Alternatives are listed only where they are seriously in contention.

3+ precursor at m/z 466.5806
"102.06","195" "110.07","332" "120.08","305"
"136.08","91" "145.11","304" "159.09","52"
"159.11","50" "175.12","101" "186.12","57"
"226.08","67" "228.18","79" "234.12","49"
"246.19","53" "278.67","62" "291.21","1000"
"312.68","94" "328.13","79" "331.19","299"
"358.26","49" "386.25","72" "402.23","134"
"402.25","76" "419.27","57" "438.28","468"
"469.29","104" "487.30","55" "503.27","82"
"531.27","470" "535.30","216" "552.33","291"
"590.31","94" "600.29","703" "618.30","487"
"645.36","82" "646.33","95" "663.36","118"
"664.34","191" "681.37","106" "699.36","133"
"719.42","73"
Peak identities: y1+ +K[+144.1021] 291.21, y2+ +F 438.28, y3+ +N 552.33, y4+ +E 681.37, b1+ +[+144.1021]-W 331.19, b2+ +A 402.23, b3+ +E 531.27, b4+ +S 618.30, y3-NH3+ 535.30, y4-H2O+ 663.36, y4-NH3+ 664.34, b4-H2O+ 600.29, b5-H2O+ 699.36, a3+ 503.27, a4+ 590.31, immonium E 102.06, immonium F 120.08, immonium W 159.09, whole tag 145.11
Likeliest peptide: [+144.1021]-WAESVENFK[+144.1021], probability 99%
Error: -2.2 ppm
Backbone bonds with an ion: 8 of 8
Source protein: Dynein axonemal heavy chain 17 (Dnah17, Q69Z23)
Protein positions: 3322-3330
Organism: Mus musculus
Residues the ladder does not order: none

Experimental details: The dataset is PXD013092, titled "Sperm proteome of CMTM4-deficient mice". Organism(s): Mus musculus. Sample details: material: sperm; itraq mix: Cmtm4 knockout and wild type. Proteolytic enzyme: trypsin. What were the spectra measured on? Q Exactive.